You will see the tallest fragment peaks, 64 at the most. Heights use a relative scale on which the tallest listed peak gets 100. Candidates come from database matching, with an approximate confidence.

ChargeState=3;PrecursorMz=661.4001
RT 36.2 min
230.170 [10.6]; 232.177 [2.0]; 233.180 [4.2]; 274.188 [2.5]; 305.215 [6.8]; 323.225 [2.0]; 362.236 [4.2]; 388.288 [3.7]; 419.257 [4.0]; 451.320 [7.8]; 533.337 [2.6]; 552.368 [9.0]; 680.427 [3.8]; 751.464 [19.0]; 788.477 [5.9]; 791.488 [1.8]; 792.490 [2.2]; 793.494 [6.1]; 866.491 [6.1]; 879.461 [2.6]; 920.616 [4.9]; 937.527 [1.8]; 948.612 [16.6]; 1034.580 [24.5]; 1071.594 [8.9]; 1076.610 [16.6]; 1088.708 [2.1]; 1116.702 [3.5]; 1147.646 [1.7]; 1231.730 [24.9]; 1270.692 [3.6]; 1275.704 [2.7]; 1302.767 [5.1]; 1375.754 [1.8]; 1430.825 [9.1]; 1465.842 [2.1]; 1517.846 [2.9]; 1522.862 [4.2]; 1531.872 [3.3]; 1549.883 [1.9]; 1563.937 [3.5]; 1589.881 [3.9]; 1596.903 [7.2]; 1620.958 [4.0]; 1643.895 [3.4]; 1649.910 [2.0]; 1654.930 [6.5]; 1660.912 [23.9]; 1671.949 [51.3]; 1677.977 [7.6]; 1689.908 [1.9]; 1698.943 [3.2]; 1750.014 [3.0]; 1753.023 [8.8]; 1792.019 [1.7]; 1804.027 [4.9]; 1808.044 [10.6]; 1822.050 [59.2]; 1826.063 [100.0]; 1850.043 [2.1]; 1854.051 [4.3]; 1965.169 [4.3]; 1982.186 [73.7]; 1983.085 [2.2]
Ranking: {"(+304.21)-GGPK(+304.21)PADAQTK(+304.21)": "confident"}
PTMs: a TMTpro tag on the N-terminus, a TMTpro tag on K4 and a TMTpro tag on K11
Chemical formula: C69[13C]21H151N17[15N]6O25
Monoisotopic mass: 1981.1778 Da
Precursor error: +0.3 ppm
Share of listed intensity explained: 37%
Cleavages seen: 9 of 10
Protein match: Tether containing UBX domain for GLUT4 (Aspscr1, A6HLH6)
Residues: 236-246
Species: Rattus norvegicus
Neutral mass: 1981.178 Da
Stretches of unproven order: P3-K4
Assigned peaks: {"451.320": "y1", "552.368": "y2", "680.427": "y3", "751.464": "y4", "866.491": "y5", "937.527": "y6", "1034.580": "y7", "1563.937": "y9", "1620.958": "y10", "362.236": "b1", "419.257": "b2", "948.612": "b4", "1116.702": "b6", "1231.730": "b7", "1302.767": "b8", "1430.825": "b9", "1531.872": "b10", "920.616": "a4", "1088.708": "a6", "1982.186": "p", "305.215": "cleaved tag"}

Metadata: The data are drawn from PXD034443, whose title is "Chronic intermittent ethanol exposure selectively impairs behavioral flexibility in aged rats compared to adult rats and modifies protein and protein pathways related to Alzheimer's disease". This one is from Rattus norvegicus. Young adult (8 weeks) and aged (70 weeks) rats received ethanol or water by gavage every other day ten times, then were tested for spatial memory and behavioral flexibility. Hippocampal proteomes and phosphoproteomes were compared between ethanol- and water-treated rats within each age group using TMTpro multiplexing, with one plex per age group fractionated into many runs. Conditions of this sample: material: hippocampus; time: young adult (8 weeks old at start); tmt mix: ethanol gavage and water gavage rats; fraction: 9. Proteins were cut into peptides with trypsin. Run on Q Exactive HF.